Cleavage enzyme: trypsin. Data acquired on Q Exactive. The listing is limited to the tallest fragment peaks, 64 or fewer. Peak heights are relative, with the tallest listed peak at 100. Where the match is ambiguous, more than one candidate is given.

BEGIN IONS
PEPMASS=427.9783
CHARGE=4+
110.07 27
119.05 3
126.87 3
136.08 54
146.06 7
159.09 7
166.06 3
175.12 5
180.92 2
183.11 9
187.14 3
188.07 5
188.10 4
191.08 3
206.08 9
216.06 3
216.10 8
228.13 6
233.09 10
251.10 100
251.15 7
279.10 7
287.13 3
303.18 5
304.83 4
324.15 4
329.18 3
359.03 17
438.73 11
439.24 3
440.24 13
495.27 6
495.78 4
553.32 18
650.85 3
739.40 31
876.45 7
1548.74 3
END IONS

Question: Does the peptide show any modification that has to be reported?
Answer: No, none.

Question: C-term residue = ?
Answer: Arginine, symbol R.

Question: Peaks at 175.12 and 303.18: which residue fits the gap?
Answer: A gap of 128.06 fits glutamine (Q), residue mass 128.06.

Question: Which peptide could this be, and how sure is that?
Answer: DYLNTLLHWIHQR
Match confidence: 99%
Could also be: none found

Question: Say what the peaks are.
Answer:
110.07,immonium H
136.08,immonium Y
159.09,immonium W
175.12,y(1)
188.10,int(NT-CO)
216.10,int(NT)
228.13,int(LN)
251.10,a(2)
251.15,int(LH)
279.10,b(2)
303.18,y(2)
324.15,int(HW)
329.18,int(LNT)
438.73,y(6)²⁺
440.24,y(3)
495.27,y(7)²⁺
553.32,y(4)
650.85,y(10)-NH3²⁺
739.40,y(5)
876.45,y(6)

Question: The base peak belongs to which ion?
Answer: The annotation at m/z 251.10 is a(2), which stands for the first 2 residues (DY), charge 1+, minus CO.